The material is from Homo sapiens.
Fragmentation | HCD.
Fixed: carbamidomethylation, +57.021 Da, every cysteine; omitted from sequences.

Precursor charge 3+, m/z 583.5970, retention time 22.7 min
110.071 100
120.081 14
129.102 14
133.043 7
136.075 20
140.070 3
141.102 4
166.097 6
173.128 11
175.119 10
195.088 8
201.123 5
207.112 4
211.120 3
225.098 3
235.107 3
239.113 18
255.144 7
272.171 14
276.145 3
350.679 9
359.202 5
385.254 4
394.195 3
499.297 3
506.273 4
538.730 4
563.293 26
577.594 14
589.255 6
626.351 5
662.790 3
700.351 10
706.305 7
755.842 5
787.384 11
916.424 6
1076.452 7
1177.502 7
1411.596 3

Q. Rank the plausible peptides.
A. HTVSFTCESHGFSPR, 0.99

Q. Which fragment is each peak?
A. 110.07 [H immonium], 120.08 [F immonium], 133.04 [C(cam) immonium], 173.13 [int(TV-CO)], 175.12 [y1], 195.09 [int(HG)], 201.12 [int(TV)], 207.11 [int(SF-CO)], 211.12 [a2], 225.10 [int(SH)], 235.11 [int(SF)], 239.11 [b2], 255.14 [y2-NH3], 272.17 [y2], 350.68 [y6++], 359.20 [y3], 394.20 [y7++], 506.27 [y4], 538.73 [y9++], 563.29 [y5], 577.59 [p-H2O+++], 589.26 [y10++], 662.79 [y11++], 700.35 [y6], 706.31 [y12++], 755.84 [y13++], 787.38 [y7], 916.42 [y8], 1076.45 [y9], 1177.50 [y10], 1411.60 [y12]